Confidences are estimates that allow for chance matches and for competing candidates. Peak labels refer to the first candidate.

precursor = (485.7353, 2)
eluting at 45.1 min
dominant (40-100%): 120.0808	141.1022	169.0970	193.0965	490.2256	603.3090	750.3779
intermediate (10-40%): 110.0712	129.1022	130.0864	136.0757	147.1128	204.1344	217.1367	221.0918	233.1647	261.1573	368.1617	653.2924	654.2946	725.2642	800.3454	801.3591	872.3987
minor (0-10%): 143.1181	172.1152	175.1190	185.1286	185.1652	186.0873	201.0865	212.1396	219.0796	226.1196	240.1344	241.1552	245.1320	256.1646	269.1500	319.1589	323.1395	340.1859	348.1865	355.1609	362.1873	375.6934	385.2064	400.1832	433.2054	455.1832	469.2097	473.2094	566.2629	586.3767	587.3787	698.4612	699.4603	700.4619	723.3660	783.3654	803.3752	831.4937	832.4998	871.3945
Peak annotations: y1 +K 147.1128; y2 +G 204.1344; y3 +D 319.1589; y4 +N 433.2054; y5 +G 490.2256; y6 +L 603.3090; y7 +F 750.3779; y7(2+) 375.6934; b2 +GY 221.0918; b3 +F 368.1617; y1-H2O 129.1022; y1-NH3 130.0864; a2 193.0965; FL-CO internal 233.1647; FL internal 261.1573; LGND internal 400.1832; immonium F 120.0808; immonium Y 136.0757
Suggested sequence: GYFLGNDGK (prob. 99%)
Chemical formula: C44H63N11O14
Share of listed intensity explained: 55%
Cleavages seen: 7 of 8
Neutral mass: 969.456 Da
Order not fixed by the main ion series: G1-Y2

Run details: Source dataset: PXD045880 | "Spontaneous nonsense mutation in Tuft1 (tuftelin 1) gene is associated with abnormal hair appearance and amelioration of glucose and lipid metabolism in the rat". Organism(s): Rattus norvegicus. Sample conditions: strain: BXH6 recombinant inbred; material: liver; genotype: Tuft1 nonsense mutant. The protease here was trypsin. Spectra from Orbitrap Exploris 480, fragmentation method HCD.